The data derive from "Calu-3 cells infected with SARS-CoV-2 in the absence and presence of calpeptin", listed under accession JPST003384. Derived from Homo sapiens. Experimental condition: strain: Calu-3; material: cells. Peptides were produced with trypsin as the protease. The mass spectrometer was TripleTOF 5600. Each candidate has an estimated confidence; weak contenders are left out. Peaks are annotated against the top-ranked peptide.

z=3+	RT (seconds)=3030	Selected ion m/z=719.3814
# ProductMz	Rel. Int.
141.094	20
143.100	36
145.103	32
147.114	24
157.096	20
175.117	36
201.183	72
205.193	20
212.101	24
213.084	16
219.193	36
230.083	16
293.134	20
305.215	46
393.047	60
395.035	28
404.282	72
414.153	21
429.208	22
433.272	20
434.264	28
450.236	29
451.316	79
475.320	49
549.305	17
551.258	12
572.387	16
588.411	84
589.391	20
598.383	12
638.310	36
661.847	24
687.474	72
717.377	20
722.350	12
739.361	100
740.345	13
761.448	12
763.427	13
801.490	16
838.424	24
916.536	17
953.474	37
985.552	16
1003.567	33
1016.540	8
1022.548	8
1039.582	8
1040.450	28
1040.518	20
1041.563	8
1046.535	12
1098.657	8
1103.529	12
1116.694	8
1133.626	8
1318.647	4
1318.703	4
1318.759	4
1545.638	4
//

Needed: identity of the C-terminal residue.
Arginine (R).

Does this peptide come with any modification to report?
Yes. What should be reported: an iTRAQ 8-plex tag on the N-terminus.

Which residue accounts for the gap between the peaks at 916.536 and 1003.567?
The separation is 87.031, consistent with serine (S) at residue mass 87.032.

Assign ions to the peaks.
175.117 -> y1+ | 305.215 -> tag ion | 404.282 -> b1+ | 450.236 -> y4+ | 475.320 -> b2+ | 588.411 -> b3+ | 638.310 -> y6+ | 687.474 -> b4+ | 739.361 -> y7+ | 838.424 -> y8+ | 916.536 -> b6+ | 985.552 -> b7-H2O+ | 1003.567 -> b7+ | 1098.657 -> b8-H2O+ | 1318.703 -> b10+

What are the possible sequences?
- [iTRAQ8plex]-VALVNDSLSDVTSTTSSR: almost certain

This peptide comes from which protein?
Zinc finger CCCH-type antiviral protein 1 (ZC3HAV1, Q7Z2W4), residues 486 to 503.